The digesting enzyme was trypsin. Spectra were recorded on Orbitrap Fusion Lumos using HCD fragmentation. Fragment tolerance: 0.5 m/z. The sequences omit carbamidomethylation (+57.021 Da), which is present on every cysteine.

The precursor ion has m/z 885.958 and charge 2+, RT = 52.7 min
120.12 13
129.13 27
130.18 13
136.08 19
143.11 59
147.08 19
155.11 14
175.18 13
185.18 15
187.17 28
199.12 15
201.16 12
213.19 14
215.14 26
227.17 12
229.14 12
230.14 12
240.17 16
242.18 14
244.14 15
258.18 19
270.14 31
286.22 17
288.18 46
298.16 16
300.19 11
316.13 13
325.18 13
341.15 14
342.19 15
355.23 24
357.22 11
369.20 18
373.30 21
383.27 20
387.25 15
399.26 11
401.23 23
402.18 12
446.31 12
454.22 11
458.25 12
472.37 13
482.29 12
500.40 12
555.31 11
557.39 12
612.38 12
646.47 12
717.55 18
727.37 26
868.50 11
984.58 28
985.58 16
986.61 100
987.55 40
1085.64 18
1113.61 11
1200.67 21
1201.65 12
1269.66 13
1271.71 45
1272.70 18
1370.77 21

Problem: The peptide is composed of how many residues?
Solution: Length: 18 residues.

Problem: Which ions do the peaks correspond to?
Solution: 986.61 y10, 288.18 b3, 1271.71 y13, 987.55 y10 isotope, 270.14 b3-H2O, 129.13 y1-H2O, 401.23 b4, 1370.77 y14, 373.30 a4, 1200.67 y12, 383.27 b4-H2O, 147.08 y1, 1272.70 y13 isotope, 1085.64 y11, 717.55 y7, 199.12 b2-H2O, 472.37 a5, 646.47 y6, 500.40 b5, 446.31 y4, 557.39 y5-H2O, 1201.65 y12 isotope, 482.29 b5-H2O, 357.22 y3-H2O

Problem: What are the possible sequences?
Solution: ESAIVADVPTAAAEADLK
Reliability: 99%

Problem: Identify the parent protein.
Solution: C-type lectin domain-containing protein (A0A913YMT7), residues 288 to 305.

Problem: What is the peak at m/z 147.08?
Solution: At m/z 147.08 the ion is y1, which denotes the last residue (K), charge 1+.

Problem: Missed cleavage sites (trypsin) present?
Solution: Missed cleavages: none.

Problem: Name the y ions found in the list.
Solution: y1, y4, y6, y7, y10, y11, y12, y13 and y14.